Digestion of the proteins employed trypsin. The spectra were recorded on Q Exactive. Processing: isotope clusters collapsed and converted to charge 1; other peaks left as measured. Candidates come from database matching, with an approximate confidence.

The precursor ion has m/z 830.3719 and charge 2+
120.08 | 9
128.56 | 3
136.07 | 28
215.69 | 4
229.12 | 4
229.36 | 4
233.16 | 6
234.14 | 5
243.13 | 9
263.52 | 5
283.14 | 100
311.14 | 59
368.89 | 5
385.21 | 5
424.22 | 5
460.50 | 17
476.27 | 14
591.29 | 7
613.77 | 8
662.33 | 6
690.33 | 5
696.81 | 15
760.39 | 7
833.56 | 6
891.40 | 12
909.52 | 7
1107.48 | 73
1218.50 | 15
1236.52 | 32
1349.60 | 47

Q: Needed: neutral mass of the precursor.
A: Subtract 1.00728 from the m/z and multiply the result by 2: 1658.729 Da.

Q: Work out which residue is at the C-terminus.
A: Residue: lysine (K).

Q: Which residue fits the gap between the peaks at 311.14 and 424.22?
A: The spacing of 113.08 matches leucine or isoleucine (L/I), whose residue mass is 113.08.

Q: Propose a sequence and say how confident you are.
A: YFLESEDNADLESK (confident)

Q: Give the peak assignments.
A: imm. F 120.08 | imm. Y 136.07 | internal-DL 229.12 | y2 234.14 | internal-LE 243.13 | a2 283.14 | b2 311.14 | b3 424.22 | y4 476.27 | y5 591.29 | y6 662.33 | y8 891.40 | y10 1107.48 | y11-H2O 1218.50 | y11 1236.52 | y12 1349.60

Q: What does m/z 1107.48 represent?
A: The ion y10 accounts for m/z 1107.48: the last 10 residues (SEDNADLESK), charge 1+.

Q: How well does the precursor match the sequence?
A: Computed m/z 830.3729, giving -1.2 ppm error.

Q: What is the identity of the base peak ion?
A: What appears at m/z 283.14 is a2, namely the first 2 residues (YF), charge 1+, minus CO.